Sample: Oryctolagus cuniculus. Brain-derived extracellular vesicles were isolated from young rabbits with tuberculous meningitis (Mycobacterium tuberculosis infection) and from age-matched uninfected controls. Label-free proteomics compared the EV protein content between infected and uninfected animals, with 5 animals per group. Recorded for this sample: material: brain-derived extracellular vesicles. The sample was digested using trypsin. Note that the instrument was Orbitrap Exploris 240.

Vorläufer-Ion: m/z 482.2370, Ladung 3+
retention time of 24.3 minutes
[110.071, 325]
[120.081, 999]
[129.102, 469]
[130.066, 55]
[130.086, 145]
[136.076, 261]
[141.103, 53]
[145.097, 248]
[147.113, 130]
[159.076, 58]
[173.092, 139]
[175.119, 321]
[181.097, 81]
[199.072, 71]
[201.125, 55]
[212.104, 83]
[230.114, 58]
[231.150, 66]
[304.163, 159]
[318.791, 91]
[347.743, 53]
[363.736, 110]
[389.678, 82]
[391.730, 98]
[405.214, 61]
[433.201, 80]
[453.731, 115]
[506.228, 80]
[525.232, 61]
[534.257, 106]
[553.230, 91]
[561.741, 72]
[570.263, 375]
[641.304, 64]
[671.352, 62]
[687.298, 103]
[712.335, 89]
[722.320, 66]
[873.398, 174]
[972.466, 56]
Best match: TAASAAVSVC(cam)QHSR
Confidence: 0.90
Mods: carbamidomethylation on C10
Elemental formula: C57H97N21O21S
Calculated monoisotopic mass: 1443.6889 Da
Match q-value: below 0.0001
Source protein: Huntingtin (HTT, U3KPH8)
Position in protein: 181-194
Taxon: Oryctolagus cuniculus
Precursor neutral mass: 1443.689 Da
Residues whose order the peaks leave open: T1-A2, A3-A6, S8-V9, C10-S13
Fragment ions:
immonium H 110.07
a2 145.10
b2 173.09
y1 175.12
internal-AAS-H2O 212.10
internal-AAS 230.11
y5 687.30
y7 873.40
y8 972.47